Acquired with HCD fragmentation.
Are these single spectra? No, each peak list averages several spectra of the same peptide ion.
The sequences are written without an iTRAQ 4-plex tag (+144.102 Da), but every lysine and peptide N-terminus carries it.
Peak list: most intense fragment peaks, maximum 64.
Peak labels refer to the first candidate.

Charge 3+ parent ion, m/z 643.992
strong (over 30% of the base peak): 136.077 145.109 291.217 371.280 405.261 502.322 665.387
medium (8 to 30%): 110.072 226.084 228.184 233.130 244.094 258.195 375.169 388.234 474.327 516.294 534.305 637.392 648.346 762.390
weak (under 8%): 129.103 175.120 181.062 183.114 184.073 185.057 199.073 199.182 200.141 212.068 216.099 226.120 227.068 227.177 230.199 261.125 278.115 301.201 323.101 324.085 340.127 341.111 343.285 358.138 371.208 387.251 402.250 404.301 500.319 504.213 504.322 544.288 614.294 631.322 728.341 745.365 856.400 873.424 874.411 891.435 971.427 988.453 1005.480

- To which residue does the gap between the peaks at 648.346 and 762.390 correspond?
  gap=114.044; residue=asparagine (N); residue mass=114.043

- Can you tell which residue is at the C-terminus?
  Lysine, written K.

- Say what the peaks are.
  291.217 y1 +K; 405.261 y2 +N; 534.305 y3 +E; 648.346 y4 +N; 762.390 y5 +N; 891.435 y6 +E; 1005.480 y7 +N; 258.195 b1 +L; 371.280 b2 +I; 502.322 b3 +M; 665.387 b4 +Y; 387.251 y2-H2O; 388.234 y2-NH3; 516.294 y3-H2O; 631.322 y4-NH3; 745.365 y5-NH3; 873.424 y6-H2O; 874.411 y6-NH3; 988.453 y7-NH3; 230.199 a1; 343.285 a2; 474.327 a3; 637.392 a4; 216.099 int NE-CO; 226.084 int NE-H2O; 233.130 int YP-CO; 244.094 int NE; 261.125 int YP; 278.115 int YN; 340.127 int NEN-H2O; 358.138 int NEN; 375.169 int PYN; 504.213 int PYNE; 136.077 Imm-Y; 145.109 whole tag

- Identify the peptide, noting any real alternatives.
  1. LIMYPYNENNENK - 0.99

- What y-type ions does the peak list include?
  y1, y2, y3, y4, y5, y6 and y7.

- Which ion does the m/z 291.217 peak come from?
  Identity of m/z 291.217: y1 - the last residue (K), charge 1+.